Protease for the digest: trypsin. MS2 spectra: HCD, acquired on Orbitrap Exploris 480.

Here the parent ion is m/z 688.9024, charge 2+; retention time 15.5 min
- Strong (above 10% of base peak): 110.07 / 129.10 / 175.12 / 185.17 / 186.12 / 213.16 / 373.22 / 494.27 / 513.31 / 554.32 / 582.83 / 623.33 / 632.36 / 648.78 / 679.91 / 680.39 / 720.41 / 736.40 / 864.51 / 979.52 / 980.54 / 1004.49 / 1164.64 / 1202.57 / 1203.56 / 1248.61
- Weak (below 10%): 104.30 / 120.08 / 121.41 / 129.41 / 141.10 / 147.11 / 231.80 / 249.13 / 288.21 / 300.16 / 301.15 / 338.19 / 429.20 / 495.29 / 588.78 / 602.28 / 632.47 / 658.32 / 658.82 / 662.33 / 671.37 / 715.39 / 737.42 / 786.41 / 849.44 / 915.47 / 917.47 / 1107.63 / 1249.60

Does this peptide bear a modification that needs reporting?
None.

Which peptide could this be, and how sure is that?
IVGKDKLEGVYR
Confidence in the match: 0.99

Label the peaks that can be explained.
ion	m/z
y1	175.12
a2	185.17
internal GK	186.12
b2	213.16
internal LEG	300.16
internal GKD	301.15
y2	338.19
y4	494.27
b5-H2O	495.29
b5	513.31
y9^2	554.32
y10^2	582.83
y5	623.33
y11^2	632.36
parent-H2O^2	679.91
parent-NH3^2	680.39
y6	736.40
y7	864.51
y8	979.52
y9	1107.63
y10	1164.64

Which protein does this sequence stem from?
Extracellular endo-alpha-(1->5)-L-arabinanase C-terminal domain-containing protein (C3Y92_00285, A0A4V0YQB9, Solidesulfovibrio carbinolicus), residues 112 to 123.

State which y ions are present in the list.
y1, y2, y4, y5, y6, y7, y8, y9, y10 and y11.

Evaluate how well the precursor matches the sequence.
The error is +5.7 ppm, given a calculated m/z of 688.8985.

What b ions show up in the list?
b2 and b5.